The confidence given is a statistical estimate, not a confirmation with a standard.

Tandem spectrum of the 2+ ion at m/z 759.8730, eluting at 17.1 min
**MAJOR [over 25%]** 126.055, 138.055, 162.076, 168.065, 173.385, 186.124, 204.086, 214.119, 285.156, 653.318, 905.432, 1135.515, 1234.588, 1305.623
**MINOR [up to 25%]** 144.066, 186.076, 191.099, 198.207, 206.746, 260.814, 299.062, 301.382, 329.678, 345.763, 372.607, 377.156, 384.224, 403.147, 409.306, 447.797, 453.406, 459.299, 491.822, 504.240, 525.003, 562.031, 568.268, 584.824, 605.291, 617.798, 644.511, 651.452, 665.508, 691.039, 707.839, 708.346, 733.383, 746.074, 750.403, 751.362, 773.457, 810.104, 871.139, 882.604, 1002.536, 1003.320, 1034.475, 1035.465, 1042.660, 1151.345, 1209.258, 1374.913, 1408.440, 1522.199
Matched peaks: 504.240 is y4, 605.291 is y5 +T, 733.383 is y6 +K, 905.432 is y8 +GD, 1034.475 is y9 +E, 1135.515 is y10 +T, 568.268 is y10^2, 1234.588 is y11 +V, 617.798 is y11^2, 1305.623 is y12 +A, 653.318 is y12^2, 214.119 is b2 +NV, 285.156 is b3 +A, 384.224 is b4 +V, 186.124 is a2, 751.362 is parent-17^2, 403.147 is int. TEGD
Best match: NVAVTEGDKTEAER
Chance of being right: 0.99
Also possible: none found
Chemical formula: C61H103N19O26
Monoisotopic mass: 1517.7322 Da
Mass error: -0.5 ppm
Share of listed intensity explained: 48%
Bond coverage: 8 of 13
Precursor neutral mass: 1517.731 Da
Order not shown by the fragments: N1-V2, G7-D8, E11-R14

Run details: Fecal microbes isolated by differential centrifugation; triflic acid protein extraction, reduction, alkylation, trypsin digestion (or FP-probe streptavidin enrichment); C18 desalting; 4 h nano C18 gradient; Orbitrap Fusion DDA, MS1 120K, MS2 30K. Sample details: organism: human gut microbiota; material: fecal microbes (stool). For digestion, trypsin was used. The spectra come from Orbitrap Fusion, and fragmentation was by HCD.